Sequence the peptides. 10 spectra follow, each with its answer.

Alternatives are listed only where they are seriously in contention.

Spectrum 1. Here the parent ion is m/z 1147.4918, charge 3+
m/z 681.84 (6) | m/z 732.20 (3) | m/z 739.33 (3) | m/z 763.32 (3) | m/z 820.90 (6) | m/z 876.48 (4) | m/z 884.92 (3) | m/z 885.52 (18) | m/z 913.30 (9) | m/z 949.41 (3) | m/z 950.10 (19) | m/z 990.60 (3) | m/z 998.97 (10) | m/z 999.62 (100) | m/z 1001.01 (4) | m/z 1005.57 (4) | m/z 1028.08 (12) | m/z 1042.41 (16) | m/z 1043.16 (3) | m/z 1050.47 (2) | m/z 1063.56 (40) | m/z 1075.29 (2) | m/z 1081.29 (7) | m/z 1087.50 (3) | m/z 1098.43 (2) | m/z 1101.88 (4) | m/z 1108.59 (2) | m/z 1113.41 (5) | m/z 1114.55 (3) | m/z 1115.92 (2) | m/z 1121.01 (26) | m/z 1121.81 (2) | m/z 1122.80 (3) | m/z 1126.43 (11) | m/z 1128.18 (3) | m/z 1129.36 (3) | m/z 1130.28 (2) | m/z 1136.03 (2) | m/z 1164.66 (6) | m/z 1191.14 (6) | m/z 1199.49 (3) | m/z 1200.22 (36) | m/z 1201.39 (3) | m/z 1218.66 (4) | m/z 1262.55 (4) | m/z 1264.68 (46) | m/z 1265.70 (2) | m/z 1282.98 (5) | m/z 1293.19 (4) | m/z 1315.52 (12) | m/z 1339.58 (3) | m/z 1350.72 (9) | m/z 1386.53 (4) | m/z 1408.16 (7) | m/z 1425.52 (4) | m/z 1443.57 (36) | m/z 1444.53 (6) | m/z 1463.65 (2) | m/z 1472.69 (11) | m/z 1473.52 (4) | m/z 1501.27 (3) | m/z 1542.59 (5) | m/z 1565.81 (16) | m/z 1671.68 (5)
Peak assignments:
913.30	y8
1042.41	y9
1113.41	y10
1315.52	y12
1386.53	y13
1443.57	y14
1542.59	y15
1671.68	y16
1218.66	y20^2
1282.98	y21^2
1339.58	y22^2
763.32	b5
876.48	b6
1005.57	b7
885.52	b11^2
950.10	b12^2
999.62	b13^2
1028.08	b14^2
1063.56	b15^2
1121.01	b16^2
1164.66	b17^2
1200.22	b18^2
1264.68	b19^2
1293.19	b20^2
1350.72	b21^2
1408.16	b22^2
1472.69	b23^2
1501.27	b24^2
1565.81	b25^2
1425.52	y14-H2O
1114.55	y10 iso1
1444.53	y14 iso1
ID: [+229.1629]-EDM[+15.9949]AALEK[+229.1629]DYEEVGADSAEGDDEGEEY
Posterior probability: 0.99
Competing matches: n/a
Precursor error: -3.7 ppm; Matched intensity: 80%; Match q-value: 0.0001

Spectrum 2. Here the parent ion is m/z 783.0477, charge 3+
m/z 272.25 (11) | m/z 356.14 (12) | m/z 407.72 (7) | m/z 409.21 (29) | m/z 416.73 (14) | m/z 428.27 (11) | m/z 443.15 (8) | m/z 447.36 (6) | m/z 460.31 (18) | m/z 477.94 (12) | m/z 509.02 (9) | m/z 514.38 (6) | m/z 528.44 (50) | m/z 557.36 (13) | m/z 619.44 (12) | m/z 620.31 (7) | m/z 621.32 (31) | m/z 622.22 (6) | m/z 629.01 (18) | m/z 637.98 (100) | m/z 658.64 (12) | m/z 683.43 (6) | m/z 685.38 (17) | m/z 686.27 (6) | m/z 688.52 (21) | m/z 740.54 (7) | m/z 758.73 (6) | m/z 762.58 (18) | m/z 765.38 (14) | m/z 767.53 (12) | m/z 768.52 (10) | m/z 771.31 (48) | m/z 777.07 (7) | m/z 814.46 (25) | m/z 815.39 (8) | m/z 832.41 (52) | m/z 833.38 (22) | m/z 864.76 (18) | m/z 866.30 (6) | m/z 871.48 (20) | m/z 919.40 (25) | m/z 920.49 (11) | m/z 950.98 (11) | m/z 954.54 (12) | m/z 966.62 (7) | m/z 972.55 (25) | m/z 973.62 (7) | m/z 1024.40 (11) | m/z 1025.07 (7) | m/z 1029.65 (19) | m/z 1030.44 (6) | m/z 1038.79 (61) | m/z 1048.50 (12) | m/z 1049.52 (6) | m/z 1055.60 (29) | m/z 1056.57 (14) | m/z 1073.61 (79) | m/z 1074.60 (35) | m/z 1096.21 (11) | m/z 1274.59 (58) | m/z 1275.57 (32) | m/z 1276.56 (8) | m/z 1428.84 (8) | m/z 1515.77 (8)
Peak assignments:
272.25	y2
409.21	y3
621.32	y5
832.41	y7
416.73	y7^2
919.40	y8
460.31	y8^2
1048.50	y9
1274.59	y11
637.98	y11^2
688.52	y12^2
767.53	y14^2
428.27	b2
557.36	b3
685.38	b4
814.46	b5
871.48	b6
972.55	b7
1073.61	b8
1428.84	b11
1515.77	b12
1038.79	b17^2
629.01	y11-H2O^2
954.54	b7-H2O
1055.60	b8-H2O
1029.65	b17-H2O^2
777.07	prec-H2O^3
622.22	y5 iso1
686.27	b4 iso1
833.38	y7 iso1
920.49	y8 iso1
973.62	b7 iso1
1049.52	y9 iso1
1074.60	b8 iso1
1275.57	y11 iso1
ID: [+229.1629]-VVEQEGTTPEESPNPDHPR
Posterior probability: 0.99
Competing matches: n/a
Precursor error: -3.3 ppm; Matched intensity: 71%; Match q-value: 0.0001

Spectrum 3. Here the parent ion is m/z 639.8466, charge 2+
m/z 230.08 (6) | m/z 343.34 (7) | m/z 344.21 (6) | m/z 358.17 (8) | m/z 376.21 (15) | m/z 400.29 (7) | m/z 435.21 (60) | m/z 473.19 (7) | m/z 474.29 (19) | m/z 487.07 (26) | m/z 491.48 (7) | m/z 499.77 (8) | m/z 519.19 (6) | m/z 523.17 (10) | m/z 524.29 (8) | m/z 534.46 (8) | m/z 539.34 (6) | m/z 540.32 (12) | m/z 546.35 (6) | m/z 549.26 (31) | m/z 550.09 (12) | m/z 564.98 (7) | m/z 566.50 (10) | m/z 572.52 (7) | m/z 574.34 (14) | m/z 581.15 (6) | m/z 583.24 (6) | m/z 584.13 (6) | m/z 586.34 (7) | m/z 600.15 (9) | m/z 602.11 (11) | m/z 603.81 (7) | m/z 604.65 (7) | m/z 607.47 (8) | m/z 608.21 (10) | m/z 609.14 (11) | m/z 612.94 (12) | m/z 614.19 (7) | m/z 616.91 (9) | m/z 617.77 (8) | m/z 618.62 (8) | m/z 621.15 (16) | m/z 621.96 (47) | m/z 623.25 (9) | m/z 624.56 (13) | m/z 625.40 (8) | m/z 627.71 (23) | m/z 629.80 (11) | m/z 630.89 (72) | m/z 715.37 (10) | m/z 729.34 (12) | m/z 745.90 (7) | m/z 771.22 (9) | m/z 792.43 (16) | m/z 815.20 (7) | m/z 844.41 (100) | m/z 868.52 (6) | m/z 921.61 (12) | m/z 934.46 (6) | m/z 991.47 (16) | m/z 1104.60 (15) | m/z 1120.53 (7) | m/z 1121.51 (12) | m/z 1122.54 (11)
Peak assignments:
435.21	y3
792.43	y6
358.17	b1
729.34	b4
844.41	b5
991.47	b6
1104.60	b7
583.24	b3-NH3
630.89	prec-H2O^2
ID: [+229.1629]-QELEDFLR
Posterior probability: 0.99
Competing matches: n/a
Precursor error: -2.5 ppm; Matched intensity: 34%; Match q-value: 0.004

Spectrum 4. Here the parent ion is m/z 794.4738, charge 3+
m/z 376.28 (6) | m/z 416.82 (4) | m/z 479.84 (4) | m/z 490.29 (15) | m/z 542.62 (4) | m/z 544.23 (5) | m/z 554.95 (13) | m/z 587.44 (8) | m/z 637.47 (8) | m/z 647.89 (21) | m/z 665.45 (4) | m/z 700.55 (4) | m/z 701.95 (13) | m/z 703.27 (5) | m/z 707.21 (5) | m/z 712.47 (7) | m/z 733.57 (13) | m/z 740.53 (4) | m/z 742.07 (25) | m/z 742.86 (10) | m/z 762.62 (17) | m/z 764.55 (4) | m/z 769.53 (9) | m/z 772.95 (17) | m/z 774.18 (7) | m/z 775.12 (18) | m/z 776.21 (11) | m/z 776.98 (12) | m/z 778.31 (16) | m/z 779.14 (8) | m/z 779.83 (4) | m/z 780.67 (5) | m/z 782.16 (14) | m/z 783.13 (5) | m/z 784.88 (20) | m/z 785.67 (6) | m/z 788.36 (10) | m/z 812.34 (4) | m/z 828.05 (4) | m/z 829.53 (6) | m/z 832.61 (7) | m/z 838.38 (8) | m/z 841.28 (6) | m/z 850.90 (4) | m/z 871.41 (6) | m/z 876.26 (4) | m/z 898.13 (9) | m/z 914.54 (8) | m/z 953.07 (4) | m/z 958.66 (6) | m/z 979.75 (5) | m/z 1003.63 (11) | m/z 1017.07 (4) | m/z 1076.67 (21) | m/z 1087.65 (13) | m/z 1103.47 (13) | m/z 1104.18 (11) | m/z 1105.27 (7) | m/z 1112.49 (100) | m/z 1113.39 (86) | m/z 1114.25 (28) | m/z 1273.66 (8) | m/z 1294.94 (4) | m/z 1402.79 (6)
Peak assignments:
376.28	y1
733.57	y2
832.61	y3
416.82	y3^2
979.75	y4
490.29	y4^2
554.95	y5^2
1294.94	y7
647.89	y7^2
712.47	y8^2
776.98	y9^2
898.13	y11^2
587.44	b1
700.55	b2
829.53	b3
958.66	b4
479.84	b4^2
1087.65	b5
1273.66	b7
637.47	b7^2
1402.79	b8
701.95	b8^2
1003.63	b11^2
ID: [+229.1629]-K[+229.1629]LEEEGEEFVK[+229.1629]K[+229.1629]
Posterior probability: 0.99
Competing matches: n/a
Precursor error: -1.2 ppm; Matched intensity: 27%; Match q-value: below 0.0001

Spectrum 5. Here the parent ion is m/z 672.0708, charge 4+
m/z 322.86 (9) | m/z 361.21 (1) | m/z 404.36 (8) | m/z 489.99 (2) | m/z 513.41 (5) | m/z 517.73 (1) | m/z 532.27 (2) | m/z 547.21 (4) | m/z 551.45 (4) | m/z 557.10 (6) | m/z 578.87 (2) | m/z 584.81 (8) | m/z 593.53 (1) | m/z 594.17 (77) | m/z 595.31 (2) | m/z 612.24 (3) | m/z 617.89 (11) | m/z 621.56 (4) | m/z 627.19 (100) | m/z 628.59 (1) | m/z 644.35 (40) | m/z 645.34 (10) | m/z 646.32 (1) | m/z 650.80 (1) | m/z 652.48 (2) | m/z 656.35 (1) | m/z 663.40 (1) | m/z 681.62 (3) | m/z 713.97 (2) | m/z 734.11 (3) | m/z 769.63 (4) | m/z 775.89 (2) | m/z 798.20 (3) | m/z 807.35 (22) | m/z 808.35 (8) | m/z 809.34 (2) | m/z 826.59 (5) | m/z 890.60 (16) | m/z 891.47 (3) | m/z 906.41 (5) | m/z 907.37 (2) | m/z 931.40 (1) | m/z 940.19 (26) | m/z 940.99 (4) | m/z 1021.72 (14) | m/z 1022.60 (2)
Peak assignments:
547.21	y5
644.35	y6
322.86	y6^2
807.35	y7
404.36	y7^2
906.41	y8
826.59	b12^2
890.60	b13^2
594.17	b13^3
940.19	b14^2
627.19	b14^3
1021.72	b15^2
645.34	y6 iso1
808.35	y7 iso1
907.37	y8 iso1
ID: [+229.1629]-TRENEC[+57.0215]HFYAGGQVYPGEVSR
Posterior probability: 0.99
Competing matches: n/a
Precursor error: -2.4 ppm; Matched intensity: 80%; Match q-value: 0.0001

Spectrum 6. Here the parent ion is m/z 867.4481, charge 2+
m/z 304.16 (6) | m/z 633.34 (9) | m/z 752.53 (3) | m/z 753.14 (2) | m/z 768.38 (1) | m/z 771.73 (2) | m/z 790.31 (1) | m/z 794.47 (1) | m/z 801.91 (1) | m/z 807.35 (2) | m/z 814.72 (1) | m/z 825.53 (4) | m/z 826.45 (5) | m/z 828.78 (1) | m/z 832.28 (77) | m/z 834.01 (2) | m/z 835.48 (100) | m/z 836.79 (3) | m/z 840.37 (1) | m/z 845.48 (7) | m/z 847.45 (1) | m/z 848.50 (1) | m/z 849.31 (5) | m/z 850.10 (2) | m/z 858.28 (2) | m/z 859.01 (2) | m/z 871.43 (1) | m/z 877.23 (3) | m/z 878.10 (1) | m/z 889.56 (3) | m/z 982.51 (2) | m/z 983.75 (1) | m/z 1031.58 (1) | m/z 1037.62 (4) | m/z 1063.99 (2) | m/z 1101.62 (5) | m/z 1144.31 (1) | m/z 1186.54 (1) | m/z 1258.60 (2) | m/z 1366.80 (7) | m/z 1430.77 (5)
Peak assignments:
304.16	y2
633.34	y5
845.48	y7
889.56	b6
1101.62	b8
1430.77	b11
ID: [+229.1629]-M[+15.9949]VNLSVPDTIDER
Posterior probability: 0.90
Competing matches: n/a
Precursor error: -3.0 ppm; Matched intensity: 12%; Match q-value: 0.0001

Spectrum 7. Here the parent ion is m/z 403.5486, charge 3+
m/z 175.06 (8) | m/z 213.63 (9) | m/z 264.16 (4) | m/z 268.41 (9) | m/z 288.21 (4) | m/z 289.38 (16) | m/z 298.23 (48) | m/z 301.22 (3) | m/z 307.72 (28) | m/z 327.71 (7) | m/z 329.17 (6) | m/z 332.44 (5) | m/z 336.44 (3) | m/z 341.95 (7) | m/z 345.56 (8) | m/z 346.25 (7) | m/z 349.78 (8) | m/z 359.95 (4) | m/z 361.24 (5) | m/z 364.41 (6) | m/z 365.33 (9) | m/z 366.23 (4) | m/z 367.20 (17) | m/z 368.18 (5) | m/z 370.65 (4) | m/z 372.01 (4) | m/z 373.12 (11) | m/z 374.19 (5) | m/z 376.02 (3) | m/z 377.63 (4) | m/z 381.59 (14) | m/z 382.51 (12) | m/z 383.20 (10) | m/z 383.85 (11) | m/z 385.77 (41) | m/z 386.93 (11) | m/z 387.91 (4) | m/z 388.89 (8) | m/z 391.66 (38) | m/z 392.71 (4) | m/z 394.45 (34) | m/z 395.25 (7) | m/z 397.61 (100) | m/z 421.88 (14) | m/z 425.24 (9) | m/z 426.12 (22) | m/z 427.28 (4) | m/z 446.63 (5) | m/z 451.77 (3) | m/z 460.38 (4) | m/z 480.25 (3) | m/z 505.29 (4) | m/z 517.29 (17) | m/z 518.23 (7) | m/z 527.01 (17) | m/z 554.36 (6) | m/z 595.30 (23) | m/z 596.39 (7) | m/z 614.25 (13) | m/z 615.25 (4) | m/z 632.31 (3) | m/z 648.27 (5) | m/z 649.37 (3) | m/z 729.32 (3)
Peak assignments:
175.06	y1
426.12	y3
213.63	y3^2
264.16	y4^2
614.25	y5
729.32	y6
365.33	y6^2
421.88	y7^2
367.20	b1
480.25	b2
595.30	b3
298.23	b3^2
345.56	b7^3
383.20	b5-H2O^2
307.72	y5^2 or b6^3
397.61	prec-H2O^3
368.18	b1 iso1
427.28	y3 iso1
596.39	b3 iso1
615.25	y5 iso1
ID: [+229.1629]-HLDSTHNR
Posterior probability: 0.99
Competing matches: n/a
Precursor error: -1.7 ppm; Matched intensity: 46%; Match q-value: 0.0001

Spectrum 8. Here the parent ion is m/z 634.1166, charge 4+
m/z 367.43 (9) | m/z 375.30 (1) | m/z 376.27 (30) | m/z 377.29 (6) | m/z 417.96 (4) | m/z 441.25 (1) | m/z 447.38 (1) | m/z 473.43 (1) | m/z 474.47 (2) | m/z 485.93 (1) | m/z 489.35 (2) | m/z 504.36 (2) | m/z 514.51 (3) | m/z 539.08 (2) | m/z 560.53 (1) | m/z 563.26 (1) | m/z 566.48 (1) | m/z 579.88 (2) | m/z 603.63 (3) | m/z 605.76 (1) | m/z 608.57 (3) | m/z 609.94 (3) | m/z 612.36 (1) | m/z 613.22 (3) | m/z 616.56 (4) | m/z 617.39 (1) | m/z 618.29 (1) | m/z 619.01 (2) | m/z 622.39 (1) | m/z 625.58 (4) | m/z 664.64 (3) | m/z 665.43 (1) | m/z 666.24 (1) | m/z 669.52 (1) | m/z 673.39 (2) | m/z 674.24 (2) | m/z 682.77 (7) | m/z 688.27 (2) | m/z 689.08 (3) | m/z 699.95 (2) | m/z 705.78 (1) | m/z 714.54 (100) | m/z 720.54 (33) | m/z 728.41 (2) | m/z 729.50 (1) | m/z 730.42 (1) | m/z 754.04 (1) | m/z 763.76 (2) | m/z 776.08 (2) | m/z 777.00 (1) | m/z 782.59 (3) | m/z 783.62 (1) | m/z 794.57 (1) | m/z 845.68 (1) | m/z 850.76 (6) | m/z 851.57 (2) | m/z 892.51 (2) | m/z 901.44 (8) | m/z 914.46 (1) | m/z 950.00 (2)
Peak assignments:
376.27	y1
367.43	y2^2
417.96	y3^2
603.63	y6^2
782.59	y10^2
514.51	b9^2
901.44	b16^2
720.54	b13-H2O^2
377.29	y1 iso1
ID: [+229.1629]-VAGALAEEGMGLEEITK[+229.1629]K[+229.1629]
Posterior probability: 0.90
Competing matches: n/a
Precursor error: -2.7 ppm; Matched intensity: 34%; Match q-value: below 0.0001

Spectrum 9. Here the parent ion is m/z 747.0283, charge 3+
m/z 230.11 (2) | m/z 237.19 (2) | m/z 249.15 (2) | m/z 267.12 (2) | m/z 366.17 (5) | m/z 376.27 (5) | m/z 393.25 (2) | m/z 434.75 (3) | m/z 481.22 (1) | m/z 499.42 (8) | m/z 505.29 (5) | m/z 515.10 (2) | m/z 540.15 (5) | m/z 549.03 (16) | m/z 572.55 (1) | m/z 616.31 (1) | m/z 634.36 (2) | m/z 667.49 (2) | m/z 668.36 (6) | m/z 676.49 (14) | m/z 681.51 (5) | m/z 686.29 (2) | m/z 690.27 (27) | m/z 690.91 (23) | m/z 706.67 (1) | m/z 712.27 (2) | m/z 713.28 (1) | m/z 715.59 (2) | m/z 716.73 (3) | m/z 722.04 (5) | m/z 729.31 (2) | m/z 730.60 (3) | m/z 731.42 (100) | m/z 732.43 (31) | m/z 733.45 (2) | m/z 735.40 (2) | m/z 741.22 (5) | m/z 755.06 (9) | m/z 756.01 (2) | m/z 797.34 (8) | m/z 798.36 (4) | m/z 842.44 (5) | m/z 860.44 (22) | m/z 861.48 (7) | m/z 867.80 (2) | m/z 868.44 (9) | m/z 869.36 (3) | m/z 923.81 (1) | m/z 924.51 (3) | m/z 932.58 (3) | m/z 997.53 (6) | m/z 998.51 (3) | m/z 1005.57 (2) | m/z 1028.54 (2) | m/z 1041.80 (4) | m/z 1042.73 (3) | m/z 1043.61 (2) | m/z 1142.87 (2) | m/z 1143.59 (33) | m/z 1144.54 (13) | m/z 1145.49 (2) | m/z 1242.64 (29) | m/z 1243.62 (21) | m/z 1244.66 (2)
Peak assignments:
376.27	y1
505.29	y2
634.36	y3
731.42	y4
860.44	y5
997.53	y6
499.42	y6^2
549.03	y7^2
722.04	y10^2
393.25	b1
668.36	b3
797.34	b4
868.44	b5
1028.54	b6
1143.59	b7
1242.64	b8
690.27	b9^2
755.06	b10^2
867.80	b12^2
932.58	b13^2
842.44	y5-H2O
732.43	y4 iso1
798.36	b4 iso1
861.48	y5 iso1
869.36	b5 iso1
998.51	y6 iso1
1144.54	b7 iso1
1243.62	b8 iso1
ID: [+229.1629]-YFQEAC[+57.0215]DVHEPEEK[+229.1629]
Posterior probability: 0.99
Competing matches: n/a
Precursor error: -1.7 ppm; Matched intensity: 76%; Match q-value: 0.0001

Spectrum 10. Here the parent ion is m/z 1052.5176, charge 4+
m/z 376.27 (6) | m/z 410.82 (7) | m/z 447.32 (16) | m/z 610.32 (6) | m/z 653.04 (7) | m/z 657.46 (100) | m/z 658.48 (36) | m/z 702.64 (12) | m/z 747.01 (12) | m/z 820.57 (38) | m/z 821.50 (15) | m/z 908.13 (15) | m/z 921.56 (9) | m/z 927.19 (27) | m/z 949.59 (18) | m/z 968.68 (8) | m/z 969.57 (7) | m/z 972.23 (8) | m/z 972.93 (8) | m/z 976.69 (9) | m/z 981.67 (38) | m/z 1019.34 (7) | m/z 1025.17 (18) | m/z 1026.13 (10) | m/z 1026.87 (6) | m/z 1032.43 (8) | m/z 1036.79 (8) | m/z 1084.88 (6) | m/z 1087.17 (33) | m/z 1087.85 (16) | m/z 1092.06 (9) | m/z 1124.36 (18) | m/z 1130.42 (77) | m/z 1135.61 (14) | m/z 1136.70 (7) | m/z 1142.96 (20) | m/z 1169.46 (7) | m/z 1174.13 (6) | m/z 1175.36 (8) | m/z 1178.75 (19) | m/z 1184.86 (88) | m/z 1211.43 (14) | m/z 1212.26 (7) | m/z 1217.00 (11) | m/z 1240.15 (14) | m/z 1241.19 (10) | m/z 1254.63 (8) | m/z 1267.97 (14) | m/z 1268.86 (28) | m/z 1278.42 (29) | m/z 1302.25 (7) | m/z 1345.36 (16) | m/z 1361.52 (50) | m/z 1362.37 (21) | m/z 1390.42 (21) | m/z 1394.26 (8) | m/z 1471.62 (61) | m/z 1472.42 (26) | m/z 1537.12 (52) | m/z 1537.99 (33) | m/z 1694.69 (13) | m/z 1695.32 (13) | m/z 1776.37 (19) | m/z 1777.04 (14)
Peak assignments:
376.27	y1
447.32	y2
657.46	y4
820.57	y5
410.82	y5^2
949.59	y6
1135.61	y7
1019.34	y15^2
747.01	b11^2
1142.96	b17^2
1211.43	b18^2
1361.52	b21^2
1471.62	b23^2
1537.12	b24^2
1694.69	b26^2
658.48	y4 iso1
821.50	y5 iso1
1136.70	y7 iso1
ID: [+229.1629]-YWASELQNTVAYQC[+57.0215]VQLHGGWGYMWEYPIAK[+229.1629]
Posterior probability: 0.90
Competing matches: n/a
Precursor error: -3.0 ppm; Matched intensity: 38%; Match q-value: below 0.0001

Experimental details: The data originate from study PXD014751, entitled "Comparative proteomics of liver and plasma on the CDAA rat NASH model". Organism of origin: Rattus norvegicus. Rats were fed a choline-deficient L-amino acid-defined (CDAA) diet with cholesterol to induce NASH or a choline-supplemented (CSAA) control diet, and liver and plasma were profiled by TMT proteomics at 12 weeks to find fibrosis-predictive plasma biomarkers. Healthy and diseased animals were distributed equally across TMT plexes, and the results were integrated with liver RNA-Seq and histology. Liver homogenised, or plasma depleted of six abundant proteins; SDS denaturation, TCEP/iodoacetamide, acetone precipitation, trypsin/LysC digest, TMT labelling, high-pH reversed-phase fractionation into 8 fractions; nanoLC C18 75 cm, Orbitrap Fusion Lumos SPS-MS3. Recorded for this sample: strain: Han Wistar (RjHan:WI); time: 12 weeks on diet; diet: CDAA and CSAA animals mixed in one TMT plex. The sample was digested using trypsin. Instrument: Orbitrap Fusion Lumos, CID. Expect fragment mass errors of up to 0.5 m/z.